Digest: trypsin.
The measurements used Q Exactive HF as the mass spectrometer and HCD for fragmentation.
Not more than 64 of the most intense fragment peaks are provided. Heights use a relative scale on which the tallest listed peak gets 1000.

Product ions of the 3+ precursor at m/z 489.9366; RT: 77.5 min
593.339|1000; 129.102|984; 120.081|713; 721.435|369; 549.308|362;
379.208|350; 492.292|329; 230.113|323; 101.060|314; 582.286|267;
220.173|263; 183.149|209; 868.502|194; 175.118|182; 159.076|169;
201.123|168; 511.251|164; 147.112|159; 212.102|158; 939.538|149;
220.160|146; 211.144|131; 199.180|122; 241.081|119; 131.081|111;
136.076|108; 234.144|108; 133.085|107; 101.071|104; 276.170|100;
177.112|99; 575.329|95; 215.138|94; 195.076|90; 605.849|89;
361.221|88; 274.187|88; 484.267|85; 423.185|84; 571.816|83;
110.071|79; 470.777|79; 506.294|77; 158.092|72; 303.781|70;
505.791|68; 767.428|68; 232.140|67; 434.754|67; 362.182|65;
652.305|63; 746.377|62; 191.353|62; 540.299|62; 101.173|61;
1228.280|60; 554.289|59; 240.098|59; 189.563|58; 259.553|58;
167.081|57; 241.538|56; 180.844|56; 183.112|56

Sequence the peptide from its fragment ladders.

Neutral mass 1466.788 Da (precursor m/z 489.9366, 3+).

For the y series, read from the C-terminus and start from water plus a proton (19.018):
y1 175.118: +156.100 = R
y2 232.140: +57.022 = G
y3 379.208: +147.068 = F
y4 492.292: +113.084 = L/I
y5 593.339: +101.047 = T
y6 721.435: +128.096 = K
y7 868.502: +147.067 = F
y8 939.538: +71.036 = A
Interval from the last y ion to the full peptide (MH+): 528.26 = a gap that this step does not resolve

So far the sequence reads [528.26]AFKTLFGR, with masses in place of the unread parts. I and L are not distinguished.

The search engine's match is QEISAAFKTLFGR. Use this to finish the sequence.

528.26 Da is QEISA, whose residues add up to 528.254.
The whole peptide comes to 1466.788 Da, against 1466.788 measured.

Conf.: very high
Fragment ions:
593.339  y5
120.081  imm. F
721.435  y6
549.308  y10^2
379.208  y3
492.292  y4
230.113  a2
582.286  b6-H2O
868.502  y7
175.118  y1
159.076  internal SA
201.123  internal IS
511.251  b5-H2O
939.538  y8
241.081  b2-NH3
131.081  internal SA-CO
101.071  a1
276.170  internal FK
575.329  y5-H2O
215.138  internal TL
605.849  y11^2
361.221  y6^2
506.294  y9^2+i
158.092  y1-NH3
505.791  y9^2
232.140  y2
434.754  y7^2
362.182  y3-NH3
540.299  y10-H2O^2
240.098  b2-H2O
183.112  internal IS-H2O